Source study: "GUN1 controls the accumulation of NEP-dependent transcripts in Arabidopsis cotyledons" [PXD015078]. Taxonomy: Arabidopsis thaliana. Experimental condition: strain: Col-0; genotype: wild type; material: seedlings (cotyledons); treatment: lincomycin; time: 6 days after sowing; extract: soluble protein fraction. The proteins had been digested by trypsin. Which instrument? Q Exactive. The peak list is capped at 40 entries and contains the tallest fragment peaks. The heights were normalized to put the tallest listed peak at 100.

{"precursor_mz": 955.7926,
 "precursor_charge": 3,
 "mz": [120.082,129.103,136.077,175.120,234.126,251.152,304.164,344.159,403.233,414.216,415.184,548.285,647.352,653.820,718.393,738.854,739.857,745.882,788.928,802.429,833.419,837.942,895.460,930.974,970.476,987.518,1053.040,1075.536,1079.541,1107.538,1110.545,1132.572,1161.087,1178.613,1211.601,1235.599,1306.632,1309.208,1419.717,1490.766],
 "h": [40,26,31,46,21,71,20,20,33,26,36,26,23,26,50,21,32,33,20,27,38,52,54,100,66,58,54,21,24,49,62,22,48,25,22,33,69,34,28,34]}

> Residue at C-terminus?
Arginine, R.

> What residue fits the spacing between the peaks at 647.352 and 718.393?
The residue mass of alanine (A) is 71.037, which matches the gap of 71.041.

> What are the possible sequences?
DSSGPTTDMLADALAIAQHHDAVSGTQR
Estimated confidence: near certain
Not ruled out: nothing close

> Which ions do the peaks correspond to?
175.120	y1
548.285	y5
647.352	y6
718.393	y7
833.419	y8
970.476	y9
1107.538	y10
1235.599	y11
1306.632	y12
653.820	y12^2
1419.717	y13
1490.766	y14
745.882	y14^2
802.429	y15^2
837.942	y16^2
895.460	y17^2
930.974	y18^2
987.518	y19^2
1053.040	y20^2
1110.545	y21^2
1161.087	y22^2
1211.601	y23^2
415.184	PTTD internal